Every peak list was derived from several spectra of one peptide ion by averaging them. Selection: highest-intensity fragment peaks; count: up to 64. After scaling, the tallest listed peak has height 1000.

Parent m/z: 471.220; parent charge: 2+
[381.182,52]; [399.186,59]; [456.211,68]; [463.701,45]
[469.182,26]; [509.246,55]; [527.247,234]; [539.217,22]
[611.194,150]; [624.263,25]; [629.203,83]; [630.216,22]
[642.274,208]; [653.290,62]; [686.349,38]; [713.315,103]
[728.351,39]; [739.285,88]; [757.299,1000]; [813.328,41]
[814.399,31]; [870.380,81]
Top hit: AIDDAGHDK 0.99
Calculated mass: 940.4250 Da | Intensity explained: 72% | Cleavages seen: 6 of 8 | Stretches of unproven order: H7-K9
Fragment annotation:
y3-H2O+	381.182
y3+	399.186
y4+	456.211
y5+	527.247
y6-H2O+	624.263
y6+	642.274
y7-H2O+	739.285
y7+	757.299
y8+	870.380

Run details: The sample was obtained from Zea mays. Fragmentation was carried out by CID.